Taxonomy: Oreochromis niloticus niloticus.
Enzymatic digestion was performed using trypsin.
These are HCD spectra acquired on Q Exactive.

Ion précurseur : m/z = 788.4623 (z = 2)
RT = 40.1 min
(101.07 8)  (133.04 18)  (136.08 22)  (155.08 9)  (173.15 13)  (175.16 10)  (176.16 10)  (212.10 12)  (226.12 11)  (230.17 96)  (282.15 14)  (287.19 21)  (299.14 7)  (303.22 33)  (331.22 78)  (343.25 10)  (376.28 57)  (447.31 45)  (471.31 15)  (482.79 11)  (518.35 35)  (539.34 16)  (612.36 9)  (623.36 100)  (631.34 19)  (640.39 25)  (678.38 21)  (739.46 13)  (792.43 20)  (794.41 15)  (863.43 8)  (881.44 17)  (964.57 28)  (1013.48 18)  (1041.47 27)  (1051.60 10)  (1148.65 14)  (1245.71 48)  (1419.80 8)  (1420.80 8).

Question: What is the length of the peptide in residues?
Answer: Peptide length = 10 residues.

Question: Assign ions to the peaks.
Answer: [(376.28, "y1 +K[TMT6plex]"), (539.34, "y2 +Y"), (640.39, "y3 +T"), (739.46, "y4 +V"), (964.57, "y6 +PQ"), (482.79, "y6^2"), (1051.60, "y7 +S"), (1148.65, "y8 +P"), (1245.71, "y9 +P"), (623.36, "y9^2"), (331.22, "b1 +[TMT6plex]-T"), (612.36, "b4 +PPS"), (303.22, "a1"), (226.12, "internal-PQ"), (282.15, "internal-PPS"), (101.07, "imm Q"), (136.08, "imm Y"), (230.17, "cleaved tag")]

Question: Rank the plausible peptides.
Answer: [TMT6plex]-TPPSPQVTYK[TMT6plex] - secure, 99%

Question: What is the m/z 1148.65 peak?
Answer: m/z 1148.65 is assigned as y8, that is, the last 8 residues (PSPQVTYK), charge 1+.